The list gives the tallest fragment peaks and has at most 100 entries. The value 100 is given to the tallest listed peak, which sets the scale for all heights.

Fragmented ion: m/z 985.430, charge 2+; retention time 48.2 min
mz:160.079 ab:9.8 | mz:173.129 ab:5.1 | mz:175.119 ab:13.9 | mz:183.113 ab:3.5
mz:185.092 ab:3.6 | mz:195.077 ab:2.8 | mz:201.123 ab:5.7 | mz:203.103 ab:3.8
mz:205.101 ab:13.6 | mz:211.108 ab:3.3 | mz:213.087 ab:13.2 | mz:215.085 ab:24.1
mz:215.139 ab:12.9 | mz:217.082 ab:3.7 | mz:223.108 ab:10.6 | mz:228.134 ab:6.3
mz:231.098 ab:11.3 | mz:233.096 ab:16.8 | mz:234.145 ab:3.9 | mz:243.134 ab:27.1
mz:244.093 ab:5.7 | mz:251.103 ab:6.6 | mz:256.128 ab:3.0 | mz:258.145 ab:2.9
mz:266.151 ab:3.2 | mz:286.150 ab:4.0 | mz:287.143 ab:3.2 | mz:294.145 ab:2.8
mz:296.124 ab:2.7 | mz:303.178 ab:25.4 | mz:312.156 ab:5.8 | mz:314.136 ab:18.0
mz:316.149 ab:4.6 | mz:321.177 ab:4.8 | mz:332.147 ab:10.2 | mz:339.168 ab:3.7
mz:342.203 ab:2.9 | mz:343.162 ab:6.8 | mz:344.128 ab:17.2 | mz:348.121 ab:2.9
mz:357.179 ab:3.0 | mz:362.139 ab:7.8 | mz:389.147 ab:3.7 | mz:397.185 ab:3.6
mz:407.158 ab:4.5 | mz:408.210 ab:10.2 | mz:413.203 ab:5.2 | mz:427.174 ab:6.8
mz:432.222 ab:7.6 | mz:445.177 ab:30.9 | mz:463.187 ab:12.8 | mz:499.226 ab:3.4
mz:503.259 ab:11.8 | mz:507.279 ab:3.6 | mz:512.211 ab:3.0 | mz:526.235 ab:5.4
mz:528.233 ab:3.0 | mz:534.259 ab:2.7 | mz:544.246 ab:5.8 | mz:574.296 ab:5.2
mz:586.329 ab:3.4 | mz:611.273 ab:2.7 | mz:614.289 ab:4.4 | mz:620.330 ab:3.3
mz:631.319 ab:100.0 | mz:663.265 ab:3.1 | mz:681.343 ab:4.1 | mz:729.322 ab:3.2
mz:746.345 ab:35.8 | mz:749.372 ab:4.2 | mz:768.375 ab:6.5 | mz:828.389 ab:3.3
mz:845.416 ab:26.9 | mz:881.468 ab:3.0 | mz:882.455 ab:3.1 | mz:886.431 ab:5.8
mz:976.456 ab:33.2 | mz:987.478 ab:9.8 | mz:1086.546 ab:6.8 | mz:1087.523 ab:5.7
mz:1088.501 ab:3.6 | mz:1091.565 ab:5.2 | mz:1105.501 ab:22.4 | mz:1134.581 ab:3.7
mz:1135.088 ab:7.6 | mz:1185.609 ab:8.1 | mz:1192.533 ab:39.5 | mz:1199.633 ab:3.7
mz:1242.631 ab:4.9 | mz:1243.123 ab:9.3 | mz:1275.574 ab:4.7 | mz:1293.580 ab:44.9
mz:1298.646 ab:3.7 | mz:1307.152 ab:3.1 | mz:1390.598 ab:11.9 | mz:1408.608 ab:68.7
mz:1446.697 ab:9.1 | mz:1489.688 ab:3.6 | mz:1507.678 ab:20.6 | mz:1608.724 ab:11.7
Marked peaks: 173.129 -> internal TV-CO, 175.119 -> y(1), 183.113 -> internal TV-H2O, 201.123 -> internal TV, 203.103 -> internal TE-CO, 205.101 -> a(2), 213.087 -> internal TE-H2O, 215.085 -> b(2)-H2O, 217.082 -> internal DT, 231.098 -> internal TE, 233.096 -> b(2), 244.093 -> internal N[Deamidated]GA, 286.150 -> y(2)-NH3, 303.178 -> y(2), 314.136 -> internal TET-H2O, 316.149 -> internal TVD, 332.147 -> internal TET, 343.162 -> internal VN[Deamidated]GA, 344.128 -> b(3)-H2O, 348.121 -> internal SEM, 362.139 -> b(3), 432.222 -> y(3), 445.177 -> b(4)-H2O, 463.187 -> b(4), 503.259 -> y(4), 544.246 -> b(5)-H2O, 574.296 -> y(5), 614.289 -> y(6)-NH3, 631.319 -> y(6), 729.322 -> y(7)-NH3, 746.345 -> y(7), 828.389 -> y(8)-NH3, 845.416 -> y(8), 976.456 -> y(9), 1105.501 -> y(10), 1192.533 -> y(11), 1275.574 -> y(12)-H2O, 1293.580 -> y(12), 1390.598 -> y(13)-H2O, 1408.608 -> y(13), 1507.678 -> y(14), 1608.724 -> y(15)
Potential peptides:
1. MTETVDTSEMVN[Deamidated]GAAEQR [99%]
Chemical formula: C77H128N22O34S2; Monoisotopic mass: 1968.8405 Da; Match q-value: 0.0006; Protein: Spectrin beta chain (SPTBN1, A0A6J2FE33); Residues: 2141-2158; Protein's organism: Zalophus californianus; Observed mass: 1968.845 Da; Order not fixed by the main ion series: M1-T2

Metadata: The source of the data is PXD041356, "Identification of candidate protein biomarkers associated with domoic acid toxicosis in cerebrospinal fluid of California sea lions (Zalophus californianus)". Species: Zalophus californianus. The sample: material: cerebrospinal fluid; setting: stranded animals in rehabilitation, collected post-mortem. The proteins were cleaved with trypsin. Run on Orbitrap Fusion Lumos.